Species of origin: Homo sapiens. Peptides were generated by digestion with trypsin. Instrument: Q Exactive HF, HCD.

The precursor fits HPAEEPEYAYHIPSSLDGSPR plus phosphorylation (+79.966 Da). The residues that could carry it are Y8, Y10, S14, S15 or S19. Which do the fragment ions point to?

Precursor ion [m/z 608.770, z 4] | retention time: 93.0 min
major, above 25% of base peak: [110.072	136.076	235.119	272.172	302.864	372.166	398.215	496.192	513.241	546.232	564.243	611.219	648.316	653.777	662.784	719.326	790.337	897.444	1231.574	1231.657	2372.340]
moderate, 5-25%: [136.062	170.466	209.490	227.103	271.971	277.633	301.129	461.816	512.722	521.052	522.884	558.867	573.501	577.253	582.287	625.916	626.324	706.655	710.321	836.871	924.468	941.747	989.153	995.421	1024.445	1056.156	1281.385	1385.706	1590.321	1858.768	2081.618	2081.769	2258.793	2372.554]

Localized to S19: HPAEEPEYAYHIPSSLDGS[+79.9663]PR. Checked against y4 at 496.192 and y5 at 611.219: S19 fits, no fit for S15. For y4 at 496.192 and y5 at 611.219, S19 gives a match and placement on S14 gives none. The modification must be on S19, not on Y10, to fit y5 at 611.219, b11²⁺ at 662.784 and b12²⁺ at 719.326.

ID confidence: 0.99
Peaks accounted for: 662.78 b11²⁺, 611.22 y5, 513.24 y5-H3PO4, 564.24 b5, 136.08 imm(Y), 272.17 y2, 398.22 y4-H3PO4, 897.44 y9-H3PO4, 790.34 b7, 719.33 b12²⁺, 235.12 b2, 546.23 b5-H2O, 110.07 imm(H), 372.17 int. AYH, 653.78 b11-H2O²⁺, 496.19 y4, 710.32 b12-H2O²⁺, 626.32 y6-H3PO4, 227.10 int. EP, 512.72 b9²⁺, 995.42 y9, 1024.45 b9, 301.13 int. YH